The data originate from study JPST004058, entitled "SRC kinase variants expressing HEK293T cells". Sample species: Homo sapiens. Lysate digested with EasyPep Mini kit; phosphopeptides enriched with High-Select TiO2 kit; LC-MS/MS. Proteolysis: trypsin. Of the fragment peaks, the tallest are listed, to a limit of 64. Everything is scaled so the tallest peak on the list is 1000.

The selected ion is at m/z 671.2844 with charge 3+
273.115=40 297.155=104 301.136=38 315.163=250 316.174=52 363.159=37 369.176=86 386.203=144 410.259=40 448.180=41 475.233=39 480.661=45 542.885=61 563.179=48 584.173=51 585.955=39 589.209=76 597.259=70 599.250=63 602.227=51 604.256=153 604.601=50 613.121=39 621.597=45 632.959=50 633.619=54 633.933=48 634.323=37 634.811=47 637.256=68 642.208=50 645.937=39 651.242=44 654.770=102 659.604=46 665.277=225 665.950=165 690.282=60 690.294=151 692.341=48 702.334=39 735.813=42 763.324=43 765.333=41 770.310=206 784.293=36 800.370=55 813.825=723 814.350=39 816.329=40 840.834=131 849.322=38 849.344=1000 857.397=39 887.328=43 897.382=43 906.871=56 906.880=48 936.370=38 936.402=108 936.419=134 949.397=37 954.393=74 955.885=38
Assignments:
849.34 y14(2+)
813.83 y13(2+)
315.16 b3
665.28 p-H2O(3+)
770.31 y12(2+)
604.26 y15(3+)
690.29 y11(2+)
386.20 b4
840.83 y14-NH3(2+)
936.40 y7
297.16 b3-H2O
654.77 y10(2+)
369.18 b4-NH3
589.21 y4
597.26 y9(2+)
897.38 y15-NH3(2+)
949.40 y16(2+)
Assignment: NSIASC(+57.02)ADEQPHIGNY(+79.97)R (99%)
Modified residues: carbamidomethylation on C6 and phosphorylation on Y16; Matched intensity: 60%; Cleavages seen: 10 of 16; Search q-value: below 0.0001; Taxon: Homo sapiens; Neutral mass: 2010.831 Da; Residues whose order the peaks leave open: E9-Q10, P11-I13, G14-R17